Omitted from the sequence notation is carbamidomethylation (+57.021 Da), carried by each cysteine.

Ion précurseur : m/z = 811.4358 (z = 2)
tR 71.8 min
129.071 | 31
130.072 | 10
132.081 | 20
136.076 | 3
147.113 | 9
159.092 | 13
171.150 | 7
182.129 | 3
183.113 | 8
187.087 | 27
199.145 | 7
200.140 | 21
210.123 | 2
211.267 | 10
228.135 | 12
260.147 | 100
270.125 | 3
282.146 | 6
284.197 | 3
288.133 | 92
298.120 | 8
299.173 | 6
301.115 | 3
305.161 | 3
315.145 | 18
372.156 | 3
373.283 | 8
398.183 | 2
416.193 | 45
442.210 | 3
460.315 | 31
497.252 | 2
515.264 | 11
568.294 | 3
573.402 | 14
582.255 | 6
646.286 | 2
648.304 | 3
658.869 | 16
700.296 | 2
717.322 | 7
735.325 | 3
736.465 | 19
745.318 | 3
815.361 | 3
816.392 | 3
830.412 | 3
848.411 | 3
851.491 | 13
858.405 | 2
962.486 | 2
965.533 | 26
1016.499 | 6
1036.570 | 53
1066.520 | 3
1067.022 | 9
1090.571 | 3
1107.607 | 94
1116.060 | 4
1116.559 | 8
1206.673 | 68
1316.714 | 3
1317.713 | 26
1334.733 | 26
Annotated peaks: 1107.607 (y10), 288.133 (b2), 1206.673 (y11), 1036.570 (y9), 416.193 (b3), 460.315 (y4), 1334.733 (y12), 1317.713 (y12-NH3), 965.533 (y8), 200.140 (int. QV-CO), 736.465 (y6), 315.145 (int. WQ), 658.869 (y12-H2O²⁺), 573.402 (y5), 159.092 (immonium W), 851.491 (y7), 228.135 (int. QV), 515.264 (b4), 147.113 (y1), 373.283 (y3), 299.173 (int. QVA), 1316.714 (y12-H2O), 1090.571 (y10-NH3), 301.115 (int. AND), 136.076 (immonium Y), 270.125 (b2-H2O), 568.294 (b5-H2O), 497.252 (b4-H2O), 398.183 (b3-H2O)
Proposed sequence: TWQVAANDYLSLLK
Assignment confidence: 99%
Modifications: none
Elemental formula: C75H116N18O22
Mass error: +3.6 ppm
Explained intensity: 66%
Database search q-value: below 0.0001
Residues the ladder does not order: T1-W2

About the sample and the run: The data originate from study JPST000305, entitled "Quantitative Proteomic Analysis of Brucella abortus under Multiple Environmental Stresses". Sample species: Brucella abortus. Sample details: strain: 104-M; material: cells. The proteins had been digested by trypsin. The instrument in this experiment was Q Exactive.